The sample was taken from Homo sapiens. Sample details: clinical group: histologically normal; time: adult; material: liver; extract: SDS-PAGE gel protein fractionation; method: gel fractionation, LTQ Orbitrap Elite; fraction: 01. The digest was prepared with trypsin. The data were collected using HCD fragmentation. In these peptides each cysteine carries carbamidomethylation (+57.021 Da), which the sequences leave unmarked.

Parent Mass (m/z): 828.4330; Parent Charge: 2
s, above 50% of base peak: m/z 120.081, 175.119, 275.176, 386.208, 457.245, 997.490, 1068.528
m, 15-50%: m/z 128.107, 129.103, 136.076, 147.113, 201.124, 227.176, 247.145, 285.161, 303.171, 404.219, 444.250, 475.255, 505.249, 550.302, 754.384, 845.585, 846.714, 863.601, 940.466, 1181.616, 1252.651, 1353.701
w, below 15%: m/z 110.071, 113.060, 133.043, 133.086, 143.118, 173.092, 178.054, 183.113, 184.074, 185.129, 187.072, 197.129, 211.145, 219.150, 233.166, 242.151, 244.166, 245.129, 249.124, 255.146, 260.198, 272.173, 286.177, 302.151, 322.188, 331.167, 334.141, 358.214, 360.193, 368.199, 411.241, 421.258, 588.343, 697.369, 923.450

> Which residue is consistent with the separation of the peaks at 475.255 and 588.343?
Between the peaks lies a gap of 113.088, matching leucine or isoleucine (L/I), for which the residue mass is 113.084.

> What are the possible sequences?
(+42.01)-LFTALAGWGFEVFR [firm]

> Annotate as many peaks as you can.
mz,ion
120.081,imm. F
128.107,a1+
173.092,TA internal
175.119,y1+
185.129,AL internal
219.150,VF-CO internal
242.151,LAG internal
247.145,VF internal
249.124,FT internal
275.176,a2+
285.161,b2-H2O+
286.177,TAL internal
303.171,b2+
322.188,y2+
334.141,GFE internal
386.208,b3-H2O+
404.219,b3+
421.258,y3+
457.245,b4-H2O+
475.255,b4+
550.302,y4+
588.343,b5+
697.369,y5+
754.384,y6+
923.450,y7-NH3+
940.466,y7+
997.490,y8+
1068.528,y9+
1181.616,y10+
1252.651,y11+
1353.701,y12+

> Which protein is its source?
Aquaporin-9 (AQP9, O43315), residues 225 to 238.

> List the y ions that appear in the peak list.
y1, y2, y3, y4, y5, y6, y7, y8, y9, y10, y11 and y12.